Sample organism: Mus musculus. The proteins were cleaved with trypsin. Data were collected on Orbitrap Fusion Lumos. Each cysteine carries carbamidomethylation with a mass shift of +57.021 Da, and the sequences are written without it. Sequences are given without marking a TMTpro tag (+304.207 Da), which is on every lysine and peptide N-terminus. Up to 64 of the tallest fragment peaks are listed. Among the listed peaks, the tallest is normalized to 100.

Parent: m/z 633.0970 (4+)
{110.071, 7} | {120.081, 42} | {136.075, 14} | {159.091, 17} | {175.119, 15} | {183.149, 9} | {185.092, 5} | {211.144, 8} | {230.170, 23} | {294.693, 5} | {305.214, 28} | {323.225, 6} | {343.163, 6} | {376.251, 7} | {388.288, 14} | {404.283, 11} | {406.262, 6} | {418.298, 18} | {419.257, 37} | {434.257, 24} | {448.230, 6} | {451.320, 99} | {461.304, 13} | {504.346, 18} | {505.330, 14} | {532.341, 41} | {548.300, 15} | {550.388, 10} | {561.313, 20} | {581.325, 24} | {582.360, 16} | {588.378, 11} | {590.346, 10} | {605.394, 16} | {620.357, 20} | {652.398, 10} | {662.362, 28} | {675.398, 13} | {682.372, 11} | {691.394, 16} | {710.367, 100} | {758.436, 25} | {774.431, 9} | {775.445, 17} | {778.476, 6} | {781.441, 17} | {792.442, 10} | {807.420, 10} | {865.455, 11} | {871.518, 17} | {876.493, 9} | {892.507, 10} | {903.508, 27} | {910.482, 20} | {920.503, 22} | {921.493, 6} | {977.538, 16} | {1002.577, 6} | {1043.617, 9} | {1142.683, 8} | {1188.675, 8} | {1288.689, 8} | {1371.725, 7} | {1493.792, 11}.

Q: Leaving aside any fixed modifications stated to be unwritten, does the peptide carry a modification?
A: The answer is no.

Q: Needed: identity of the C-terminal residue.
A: Lysine, written K.

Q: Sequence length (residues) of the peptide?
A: A total of 17 residues.

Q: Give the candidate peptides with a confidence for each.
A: ISFEEFCAVVGGLDIHK
Assignment confidence: very high, 99%
Next best: nothing close

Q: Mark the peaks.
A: [(110.07, "immonium H"), (120.08, "immonium F"), (294.69, "y2++"), (305.21, "whole tag"), (343.16, "internal GGLD"), (418.30, "b1"), (451.32, "y1"), (505.33, "b2"), (588.38, "y2"), (652.40, "b3"), (781.44, "b4"), (910.48, "b5"), (1043.62, "y7"), (1142.68, "y8")]

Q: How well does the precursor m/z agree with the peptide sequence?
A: Using the theoretical m/z of 633.0971, one obtains an error of -0.2 ppm.

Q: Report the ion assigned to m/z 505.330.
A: Peak m/z 505.330 -> b2: the first 2 residues (IS), charge 1+.